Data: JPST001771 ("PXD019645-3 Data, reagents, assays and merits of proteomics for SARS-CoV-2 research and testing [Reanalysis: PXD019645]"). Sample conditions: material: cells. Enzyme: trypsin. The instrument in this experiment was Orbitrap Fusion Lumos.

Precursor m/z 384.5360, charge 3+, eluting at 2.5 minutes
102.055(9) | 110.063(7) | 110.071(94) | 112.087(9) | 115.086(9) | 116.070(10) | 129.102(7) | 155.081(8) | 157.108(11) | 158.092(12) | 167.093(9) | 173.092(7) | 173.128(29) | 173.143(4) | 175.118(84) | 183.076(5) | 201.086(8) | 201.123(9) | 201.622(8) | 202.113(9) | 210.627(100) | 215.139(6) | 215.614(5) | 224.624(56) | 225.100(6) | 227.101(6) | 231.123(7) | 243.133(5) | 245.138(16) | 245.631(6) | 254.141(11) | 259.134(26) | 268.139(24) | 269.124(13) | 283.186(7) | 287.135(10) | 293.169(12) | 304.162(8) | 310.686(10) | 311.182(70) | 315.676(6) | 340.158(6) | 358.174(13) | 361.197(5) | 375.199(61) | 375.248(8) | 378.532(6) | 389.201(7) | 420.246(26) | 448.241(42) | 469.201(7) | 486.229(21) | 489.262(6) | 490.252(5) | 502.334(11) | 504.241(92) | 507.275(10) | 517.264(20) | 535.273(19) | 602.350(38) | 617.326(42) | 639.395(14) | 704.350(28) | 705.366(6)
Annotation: 175.118 y1; 304.162 y2; 375.199 y3; 504.241 y4; 617.326 y5; 704.350 y6; 311.182 b3; 448.241 b4; 224.624 b4²⁺; 535.273 b5; 268.139 b5²⁺; 389.201 b7²⁺; 157.108 y1-H2O; 158.092 y1-NH3; 287.135 y2-NH3; 358.174 y3-NH3; 486.229 y4-H2O; 293.169 b3-H2O; 517.264 b5-H2O; 259.134 b5-H2O²⁺; 315.676 b6-H2O²⁺; 283.186 a3; 420.246 a4; 507.275 a5; 378.532 p-H2O³⁺; 155.081 PG internal; 173.092 EA-CO internal; 173.128 SL-CO internal; 183.076 EA-H2O internal; 201.086 EA internal; 201.123 SL internal; 215.139 LE-CO internal; 225.100 HS internal; 243.133 LE internal; 102.055 E immonium; 110.071 H immonium; 112.087 R-NH3 immonium
Likeliest peptide: RPGHSLEAER, very strong, 99%
Molecular formula: C47H78N18O16
Calculated mass: 1150.5843 Da
Mass error: +1.6 ppm
Share of listed intensity explained: 73%
Residues whose order the peaks leave open: R1-G3